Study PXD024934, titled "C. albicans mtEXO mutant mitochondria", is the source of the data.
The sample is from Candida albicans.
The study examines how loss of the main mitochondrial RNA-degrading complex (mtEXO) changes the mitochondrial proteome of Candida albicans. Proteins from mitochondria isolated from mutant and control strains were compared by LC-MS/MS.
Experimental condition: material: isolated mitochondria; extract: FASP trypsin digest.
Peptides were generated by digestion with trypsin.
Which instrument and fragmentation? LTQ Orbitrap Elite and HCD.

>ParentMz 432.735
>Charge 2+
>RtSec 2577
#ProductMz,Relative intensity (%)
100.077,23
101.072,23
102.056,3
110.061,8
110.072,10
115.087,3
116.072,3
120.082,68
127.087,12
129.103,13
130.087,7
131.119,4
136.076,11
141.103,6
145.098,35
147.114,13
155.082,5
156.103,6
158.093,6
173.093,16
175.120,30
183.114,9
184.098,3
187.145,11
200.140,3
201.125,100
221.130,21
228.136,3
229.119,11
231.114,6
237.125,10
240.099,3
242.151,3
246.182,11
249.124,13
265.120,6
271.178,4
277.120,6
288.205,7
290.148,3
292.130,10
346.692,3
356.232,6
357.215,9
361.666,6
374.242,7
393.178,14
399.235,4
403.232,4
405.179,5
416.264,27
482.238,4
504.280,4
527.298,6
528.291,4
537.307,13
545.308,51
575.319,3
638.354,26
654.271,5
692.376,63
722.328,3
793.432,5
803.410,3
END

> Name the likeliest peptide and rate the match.
  ATFEQLR, 99%

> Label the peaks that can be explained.
101.07 -> imm Q | 102.06 -> imm E | 120.08 -> imm F | 145.10 -> a2 | 155.08 -> b2-H2O | 158.09 -> y1-NH3 | 173.09 -> b2 | 175.12 -> y1 | 221.13 -> int(TF-CO) | 231.11 -> int(TF-H2O) | 242.15 -> int(QL) | 249.12 -> int(TF) | 271.18 -> y2-NH3 | 277.12 -> int(FE) | 288.21 -> y2 | 346.69 -> y5^2+ | 399.24 -> y3-NH3 | 405.18 -> int(FEQ) | 416.26 -> y3 | 527.30 -> y4-H2O | 545.31 -> y4 | 692.38 -> y5 | 793.43 -> y6

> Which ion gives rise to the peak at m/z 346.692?
The ion at m/z 346.692 is y5^2+, corresponding to the last 5 residues (FEQLR), charge 2+.